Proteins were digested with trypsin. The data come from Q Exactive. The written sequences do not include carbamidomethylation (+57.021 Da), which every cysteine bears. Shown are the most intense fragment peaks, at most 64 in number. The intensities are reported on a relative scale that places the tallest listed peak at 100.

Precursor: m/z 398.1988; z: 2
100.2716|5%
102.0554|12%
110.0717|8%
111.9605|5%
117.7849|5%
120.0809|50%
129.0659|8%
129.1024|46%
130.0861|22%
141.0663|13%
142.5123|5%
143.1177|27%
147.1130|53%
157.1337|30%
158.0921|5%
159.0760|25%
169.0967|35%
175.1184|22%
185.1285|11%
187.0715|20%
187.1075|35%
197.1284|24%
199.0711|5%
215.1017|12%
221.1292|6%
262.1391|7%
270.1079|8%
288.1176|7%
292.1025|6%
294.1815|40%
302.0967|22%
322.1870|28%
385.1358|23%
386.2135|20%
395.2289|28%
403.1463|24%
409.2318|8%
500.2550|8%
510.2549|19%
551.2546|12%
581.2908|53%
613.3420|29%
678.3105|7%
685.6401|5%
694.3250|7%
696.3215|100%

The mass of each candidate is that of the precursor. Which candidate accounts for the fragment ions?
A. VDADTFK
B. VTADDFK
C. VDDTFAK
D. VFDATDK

It's A: VDADTFK.

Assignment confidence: 99%
Fragment annotation:
696.32	y6
147.11	y1
581.29	y5
120.08	immonium F
129.10	y1-H2O
294.18	y2
187.11	a2
395.23	y3
159.08	DA-CO internal
403.15	DADT internal
130.09	y1-NH3
302.10	DAD internal
187.07	DA internal
510.25	y4
215.10	b2
270.11	ADT-H2O internal
288.12	ADT internal
678.31	y6-H2O